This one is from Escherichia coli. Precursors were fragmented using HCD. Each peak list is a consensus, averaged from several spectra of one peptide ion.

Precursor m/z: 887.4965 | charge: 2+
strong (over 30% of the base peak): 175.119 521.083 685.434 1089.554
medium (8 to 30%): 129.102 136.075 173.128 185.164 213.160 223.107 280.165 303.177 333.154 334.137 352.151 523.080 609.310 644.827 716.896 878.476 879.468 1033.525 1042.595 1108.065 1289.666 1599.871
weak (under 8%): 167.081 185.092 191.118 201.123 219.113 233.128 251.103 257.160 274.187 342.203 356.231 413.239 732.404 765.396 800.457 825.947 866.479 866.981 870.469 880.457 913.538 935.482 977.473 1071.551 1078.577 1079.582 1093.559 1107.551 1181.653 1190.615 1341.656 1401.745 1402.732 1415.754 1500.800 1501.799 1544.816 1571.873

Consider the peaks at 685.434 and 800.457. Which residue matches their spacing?
A gap of 115.023 fits aspartate (D), residue mass 115.027.

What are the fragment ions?
136.075: immonium Y; 175.119: y1; 185.164: a2; 213.160: b2; 257.160: y2-NH3; 274.187: y2; 342.203: b3; 356.231: y3-NH3; 413.239: b4; 609.310: b10++; 644.827: b11++; 685.434: y6; 716.896: y12++; 732.404: b6; 800.457: y7; 878.476: p-H2O++; 913.538: y8; 1042.595: y9; 1071.551: b9-H2O; 1089.554: b9; 1181.653: y10-NH3; 1401.745: b12; 1402.732: b12 M+1; 1415.754: y12-NH3; 1500.800: b13; 1501.799: b13 M+1; 1544.816: y13-NH3; 1571.873: a14; 1599.871: b14

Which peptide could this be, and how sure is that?
LVEAYRELDQALVVR - confident, 99%

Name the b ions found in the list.
b2, b3, b4, b6, b9, b10, b11, b12, b13 and b14.